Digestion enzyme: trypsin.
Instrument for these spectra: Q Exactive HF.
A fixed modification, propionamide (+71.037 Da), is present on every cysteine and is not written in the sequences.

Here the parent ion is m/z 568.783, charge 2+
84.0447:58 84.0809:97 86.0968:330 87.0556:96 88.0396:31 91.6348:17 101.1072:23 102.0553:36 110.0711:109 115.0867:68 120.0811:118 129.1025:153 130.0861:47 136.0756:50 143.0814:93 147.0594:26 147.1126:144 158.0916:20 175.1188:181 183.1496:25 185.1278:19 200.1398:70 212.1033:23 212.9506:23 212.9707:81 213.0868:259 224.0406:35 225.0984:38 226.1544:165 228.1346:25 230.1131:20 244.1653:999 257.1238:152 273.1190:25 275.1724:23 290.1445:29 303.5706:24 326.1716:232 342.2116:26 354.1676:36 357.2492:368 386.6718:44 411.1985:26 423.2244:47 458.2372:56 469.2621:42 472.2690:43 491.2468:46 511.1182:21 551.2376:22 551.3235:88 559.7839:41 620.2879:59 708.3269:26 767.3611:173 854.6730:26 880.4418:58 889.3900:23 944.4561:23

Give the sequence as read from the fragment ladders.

The precursor is at m/z 568.783, its charge is 2+, and its neutral mass is 1135.551 Da.

In the y series, reading runs from the C-terminus and begins at water plus a proton (19.018):
y1 147.1126: +128.0948 = K
y? 275.1724: +128.0598 = a gap consistent with Q, or A + G
y? 491.2468: +216.0744 = a gap consistent with D + T, or E + S
y? 620.2879: +129.0411 = E
y? 767.3611: +147.0732 = F
y? 880.4418: +113.0807 = L/I
Remainder from the last y ion to MH+: 256.12 = a mass that would fit Q + Q

b ladder from the N-terminus, baseline proton = 1.007:
b2 143.0814: +142.0741 = a mass that would fit A + A
b3 257.1238: +114.0424 = N

Combined: [gap 142.0741]NLFE[gap 216.0744][gap 128.0598]K. These steps give only the mass of each gap. Any L could be I.

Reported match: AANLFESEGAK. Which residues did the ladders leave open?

AA accounts for the 142.0741 gap (calc. 142.074).
SE accounts for the 216.0744 gap (calc. 216.075).
GA accounts for the 128.0598 gap (calc. 128.059).
Peptide mass: 1135.551 Da (calculated).

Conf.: 99%
Peak identities:
| m/z | ion |
|---|---|
| 84.0447 | immonium E-H2O |
| 84.0809 | immonium K-NH3 |
| 86.0968 | immonium L/I |
| 87.0556 | immonium N |
| 101.1072 | immonium K |
| 102.0553 | immonium E |
| 115.0867 | a2 |
| 120.0811 | immonium F |
| 129.1025 | y1-H2O |
| 130.0861 | y1-NH3 |
| 143.0814 | b2 |
| 147.1126 | y1 |
| 200.1398 | y2-H2O |
| 257.1238 | b3 |
| 275.1724 | y3 |
| 491.2468 | y5 |
| 620.2879 | y6 |
| 767.3611 | y7 |
| 880.4418 | y8 |